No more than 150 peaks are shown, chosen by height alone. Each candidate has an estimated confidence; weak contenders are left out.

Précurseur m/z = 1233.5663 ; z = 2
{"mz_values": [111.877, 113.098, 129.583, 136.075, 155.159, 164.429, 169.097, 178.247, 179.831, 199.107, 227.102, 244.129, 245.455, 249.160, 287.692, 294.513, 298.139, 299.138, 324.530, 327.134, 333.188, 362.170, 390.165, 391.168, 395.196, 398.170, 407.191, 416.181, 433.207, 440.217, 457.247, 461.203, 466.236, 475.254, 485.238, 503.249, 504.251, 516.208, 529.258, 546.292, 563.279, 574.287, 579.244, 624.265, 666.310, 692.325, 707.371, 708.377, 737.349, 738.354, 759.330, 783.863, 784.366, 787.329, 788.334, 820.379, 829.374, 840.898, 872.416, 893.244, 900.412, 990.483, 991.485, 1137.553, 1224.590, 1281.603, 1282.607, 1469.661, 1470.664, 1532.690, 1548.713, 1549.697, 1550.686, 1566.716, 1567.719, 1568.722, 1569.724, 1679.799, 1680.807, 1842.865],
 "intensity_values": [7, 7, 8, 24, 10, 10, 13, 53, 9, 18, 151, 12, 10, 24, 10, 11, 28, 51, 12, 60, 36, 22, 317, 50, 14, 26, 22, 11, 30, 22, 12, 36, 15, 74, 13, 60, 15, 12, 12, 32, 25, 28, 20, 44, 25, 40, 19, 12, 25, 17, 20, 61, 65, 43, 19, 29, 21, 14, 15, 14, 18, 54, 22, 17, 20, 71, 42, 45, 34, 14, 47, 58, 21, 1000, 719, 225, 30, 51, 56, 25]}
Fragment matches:
333.188 y3+
563.279 y5+
692.325 y6+
820.379 y7+
990.483 y9+
1137.553 y10+
1224.590 y11+
1281.603 y12+
1469.661 y14+
1566.716 y15+
783.863 y15++
1679.799 y16+
1842.865 y17+
327.134 b2+
398.170 b3+
624.265 b5+
787.329 b6+
900.412 b7+
1548.713 y15-H2O+
1549.697 y15-NH3+
299.138 a2+
759.330 a6+
872.416 a7+
169.097 internal-AP
199.107 internal-PE-CO
227.102 internal-PE
298.139 internal-APE
390.165 internal-PEY
461.203 internal-YAPE
503.249 internal-PEYI
136.075 immonium Y
391.168 internal-PEY isotope
504.251 internal-PEYI isotope
784.366 y15++ isotope
788.334 b6+ isotope
991.485 y9+ isotope
1282.607 y12+ isotope
1470.664 y14+ isotope
1567.719 y15+ isotope
1568.722 y15+ 2nd isotope
1569.724 y15+ 3rd isotope
1680.807 y16+ isotope
Candidate sequences:
- YYAPEYIPGMGSFGIQETEASR (99%)
Mods: none | Calculated monoisotopic mass: 2465.1209 Da | Precursor mass error: -1.2 ppm | Matched intensity: 84% | Bond coverage: 14 of 21 | Neutral mass: 2465.118 Da

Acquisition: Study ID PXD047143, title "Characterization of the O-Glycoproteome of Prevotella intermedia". organism=Prevotella intermedia ATCC 25611 = DSM 20706. Conditions of this sample: strain: ATCC 25611. Digestion of the proteins employed trypsin. Which instrument? Orbitrap Fusion Lumos.